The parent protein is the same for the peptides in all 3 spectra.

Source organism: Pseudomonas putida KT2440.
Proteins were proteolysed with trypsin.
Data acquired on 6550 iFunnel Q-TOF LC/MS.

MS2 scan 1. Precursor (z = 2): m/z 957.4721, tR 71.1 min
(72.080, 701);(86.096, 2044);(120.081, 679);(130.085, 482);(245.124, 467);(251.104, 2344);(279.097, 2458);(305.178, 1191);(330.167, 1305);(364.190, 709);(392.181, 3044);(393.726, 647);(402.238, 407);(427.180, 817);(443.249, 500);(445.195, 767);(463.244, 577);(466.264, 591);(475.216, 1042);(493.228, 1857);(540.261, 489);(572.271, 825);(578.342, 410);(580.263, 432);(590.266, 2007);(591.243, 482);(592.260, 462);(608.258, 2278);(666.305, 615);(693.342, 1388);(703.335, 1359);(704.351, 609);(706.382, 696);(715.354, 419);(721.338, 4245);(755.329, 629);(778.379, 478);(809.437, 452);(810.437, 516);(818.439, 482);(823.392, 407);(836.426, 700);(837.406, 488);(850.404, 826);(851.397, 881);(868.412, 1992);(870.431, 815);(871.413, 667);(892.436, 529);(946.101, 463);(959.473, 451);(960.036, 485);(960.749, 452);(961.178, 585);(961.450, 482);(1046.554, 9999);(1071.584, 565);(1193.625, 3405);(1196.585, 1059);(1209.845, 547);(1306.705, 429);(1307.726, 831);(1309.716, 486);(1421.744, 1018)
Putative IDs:
- DYLTDLFPIMELGTSAK: 99%
Assignments:
(72.080, 701) <?>;(86.096, 2044) <imm. L/I>;(120.081, 679) <imm. F>;(130.085, 482) <y1-17>;(245.124, 467) <?>;(251.104, 2344) <a2>;(279.097, 2458) <b2>;(305.178, 1191) <y3>;(330.167, 1305) <int LTD>;(364.190, 709) <a3>;(392.181, 3044) <b3>;(393.726, 647) <?>;(402.238, 407) <?>;(427.180, 817) <?>;(443.249, 500) <int LTDL>;(445.195, 767) <?>;(463.244, 577) <y5>;(466.264, 591) <?>;(475.216, 1042) <b4-18>;(493.228, 1857) <b4>;(540.261, 489) <?>;(572.271, 825) <?>;(578.342, 410) <?>;(580.263, 432) <a5>;(590.266, 2007) <?>;(591.243, 482) <?>;(592.260, 462) <?>;(608.258, 2278) <b5>;(666.305, 615) <?>;(693.342, 1388) <a6>;(703.335, 1359) <b6-18>;(704.351, 609) <?>;(706.382, 696) <?>;(715.354, 419) <?>;(721.338, 4245) <b6>;(755.329, 629) <?>;(778.379, 478) <?>;(809.437, 452) <y15-18^2>;(810.437, 516) <?>;(818.439, 482) <y15^2>;(823.392, 407) <?>;(836.426, 700) <y8>;(837.406, 488) <?>;(850.404, 826) <b7-18>;(851.397, 881) <?>;(868.412, 1992) <b7>;(870.431, 815) <?>;(871.413, 667) <?>;(892.436, 529) <?>;(946.101, 463) <?>;(959.473, 451) <?>;(960.036, 485) <?>;(960.749, 452) <?>;(961.178, 585) <?>;(961.450, 482) <?>;(1046.554, 9999) <y10>;(1071.584, 565) <?>;(1193.625, 3405) <y11>;(1196.585, 1059) <?>;(1209.845, 547) <?>;(1306.705, 429) <y12>;(1307.726, 831) <?>;(1309.716, 486) <?>;(1421.744, 1018) <y13>

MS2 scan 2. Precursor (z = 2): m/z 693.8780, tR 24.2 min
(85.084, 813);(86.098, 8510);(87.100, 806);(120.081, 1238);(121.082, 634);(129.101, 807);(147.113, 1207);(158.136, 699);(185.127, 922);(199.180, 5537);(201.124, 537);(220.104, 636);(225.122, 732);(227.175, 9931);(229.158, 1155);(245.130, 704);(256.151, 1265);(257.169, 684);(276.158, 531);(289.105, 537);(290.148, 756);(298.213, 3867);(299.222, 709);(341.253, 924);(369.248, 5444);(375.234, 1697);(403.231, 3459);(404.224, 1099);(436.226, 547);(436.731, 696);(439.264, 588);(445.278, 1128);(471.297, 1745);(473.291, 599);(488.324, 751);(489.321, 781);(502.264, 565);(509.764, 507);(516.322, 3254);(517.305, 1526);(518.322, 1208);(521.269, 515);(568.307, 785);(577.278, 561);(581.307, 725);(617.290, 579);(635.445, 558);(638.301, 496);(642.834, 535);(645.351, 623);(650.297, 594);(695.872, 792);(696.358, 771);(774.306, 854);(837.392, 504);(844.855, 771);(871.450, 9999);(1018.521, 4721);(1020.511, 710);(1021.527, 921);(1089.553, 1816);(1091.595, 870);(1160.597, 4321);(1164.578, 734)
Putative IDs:
- ILAAFPEQLGAEK: 99%
Assignments:
(85.084, 813) <?>;(86.098, 8510) <imm. L/I>;(87.100, 806) <imm. L/I 13C>;(120.081, 1238) <imm. F>;(121.082, 634) <?>;(129.101, 807) <y1-18>;(147.113, 1207) <y1>;(158.136, 699) <?>;(185.127, 922) <int LA>;(199.180, 5537) <a2>;(201.124, 537) <?>;(220.104, 636) <?>;(225.122, 732) <?>;(227.175, 9931) <b2>;(229.158, 1155) <?>;(245.130, 704) <int FP>;(256.151, 1265) <?>;(257.169, 684) <?>;(276.158, 531) <y2>;(289.105, 537) <?>;(290.148, 756) <int AAF>;(298.213, 3867) <b3>;(299.222, 709) <?>;(341.253, 924) <a4>;(369.248, 5444) <b4>;(375.234, 1697) <?>;(403.231, 3459) <?>;(404.224, 1099) <?>;(436.226, 547) <y8^2>;(436.731, 696) <?>;(439.264, 588) <?>;(445.278, 1128) <?>;(471.297, 1745) <?>;(473.291, 599) <?>;(488.324, 751) <a5>;(489.321, 781) <?>;(502.264, 565) <?>;(509.764, 507) <y9^2>;(516.322, 3254) <b5>;(517.305, 1526) <y5>;(518.322, 1208) <?>;(521.269, 515) <?>;(568.307, 785) <?>;(577.278, 561) <?>;(581.307, 725) <?>;(617.290, 579) <?>;(635.445, 558) <?>;(638.301, 496) <?>;(642.834, 535) <?>;(645.351, 623) <y6>;(650.297, 594) <?>;(695.872, 792) <?>;(696.358, 771) <?>;(774.306, 854) <?>;(837.392, 504) <?>;(844.855, 771) <?>;(871.450, 9999) <y8>;(1018.521, 4721) <y9>;(1020.511, 710) <?>;(1021.527, 921) <?>;(1089.553, 1816) <y10>;(1091.595, 870) <?>;(1160.597, 4321) <y11>;(1164.578, 734) <?>

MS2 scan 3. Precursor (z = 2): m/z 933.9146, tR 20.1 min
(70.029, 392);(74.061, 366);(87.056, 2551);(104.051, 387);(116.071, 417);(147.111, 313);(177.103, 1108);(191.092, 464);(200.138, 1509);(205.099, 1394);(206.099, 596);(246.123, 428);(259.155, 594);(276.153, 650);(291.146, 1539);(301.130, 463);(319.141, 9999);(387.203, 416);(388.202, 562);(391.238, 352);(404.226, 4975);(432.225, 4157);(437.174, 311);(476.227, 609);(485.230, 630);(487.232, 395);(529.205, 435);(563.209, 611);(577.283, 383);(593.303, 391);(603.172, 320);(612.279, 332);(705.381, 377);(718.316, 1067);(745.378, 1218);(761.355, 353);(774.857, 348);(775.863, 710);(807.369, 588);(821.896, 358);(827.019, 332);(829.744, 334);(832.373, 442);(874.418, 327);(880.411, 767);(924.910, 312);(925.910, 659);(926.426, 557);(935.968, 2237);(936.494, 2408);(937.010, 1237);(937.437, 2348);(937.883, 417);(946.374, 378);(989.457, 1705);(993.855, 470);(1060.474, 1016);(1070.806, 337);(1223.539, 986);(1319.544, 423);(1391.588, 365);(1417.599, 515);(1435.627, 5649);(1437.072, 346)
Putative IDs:
- GFNIPDYADEPATAEEK: 99%
Assignments:
(70.029, 392) <?>;(74.061, 366) <imm. T>;(87.056, 2551) <imm. N>;(104.051, 387) <?>;(116.071, 417) <?>;(147.111, 313) <y1>;(177.103, 1108) <a2>;(191.092, 464) <?>;(200.138, 1509) <?>;(205.099, 1394) <b2>;(206.099, 596) <?>;(246.123, 428) <?>;(259.155, 594) <?>;(276.153, 650) <y2>;(291.146, 1539) <a3>;(301.130, 463) <b3-18>;(319.141, 9999) <b3>;(387.203, 416) <?>;(388.202, 562) <?>;(391.238, 352) <?>;(404.226, 4975) <?>;(432.225, 4157) <b4>;(437.174, 311) <?>;(476.227, 609) <y4>;(485.230, 630) <?>;(487.232, 395) <?>;(529.205, 435) <?>;(563.209, 611) <?>;(577.283, 383) <y5>;(593.303, 391) <?>;(603.172, 320) <?>;(612.279, 332) <y11^2>;(705.381, 377) <?>;(718.316, 1067) <y13^2>;(745.378, 1218) <y7>;(761.355, 353) <?>;(774.857, 348) <y14^2>;(775.863, 710) <?>;(807.369, 588) <b7>;(821.896, 358) <?>;(827.019, 332) <?>;(829.744, 334) <?>;(832.373, 442) <?>;(874.418, 327) <y8>;(880.411, 767) <?>;(924.910, 312) <prec-18^2>;(925.910, 659) <?>;(926.426, 557) <?>;(935.968, 2237) <?>;(936.494, 2408) <?>;(937.010, 1237) <?>;(937.437, 2348) <?>;(937.883, 417) <?>;(946.374, 378) <?>;(989.457, 1705) <y9>;(993.855, 470) <?>;(1060.474, 1016) <y10>;(1070.806, 337) <?>;(1223.539, 986) <y11>;(1319.544, 423) <?>;(1391.588, 365) <b13>;(1417.599, 515) <y13-18>;(1435.627, 5649) <y13>;(1437.072, 346) <?>

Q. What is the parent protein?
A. Isocitrate dehydrogenase [NADP] (idh, Q88FS1).

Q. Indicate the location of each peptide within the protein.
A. ILAAFPEQLGAEK (49-61), GFNIPDYADEPATAEEK (105-121), DYLTDLFPIMELGTSAK (549-565).

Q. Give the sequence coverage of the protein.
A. Coverage: 47 of 741 residues, 6%.